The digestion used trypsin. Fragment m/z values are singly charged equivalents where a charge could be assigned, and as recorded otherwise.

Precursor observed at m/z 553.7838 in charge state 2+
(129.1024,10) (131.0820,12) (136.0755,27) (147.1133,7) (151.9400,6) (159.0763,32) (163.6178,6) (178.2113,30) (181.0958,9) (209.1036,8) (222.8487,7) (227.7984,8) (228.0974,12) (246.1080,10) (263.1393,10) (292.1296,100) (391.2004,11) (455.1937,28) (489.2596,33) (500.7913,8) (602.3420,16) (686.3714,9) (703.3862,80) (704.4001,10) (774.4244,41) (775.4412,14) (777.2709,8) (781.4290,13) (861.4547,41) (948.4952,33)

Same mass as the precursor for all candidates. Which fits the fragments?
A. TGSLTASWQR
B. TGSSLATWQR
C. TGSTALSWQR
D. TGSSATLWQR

D - TGSSATLWQR.

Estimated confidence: confident, 99%
Interpreted peaks:
a2	131.0820
b2	159.0763
b3-H2O	228.0974
b3	246.1080
y3	489.2596
y4	602.3420
y5-NH3	686.3714
y5	703.3862
y6	774.4244
y7	861.4547
y8	948.4952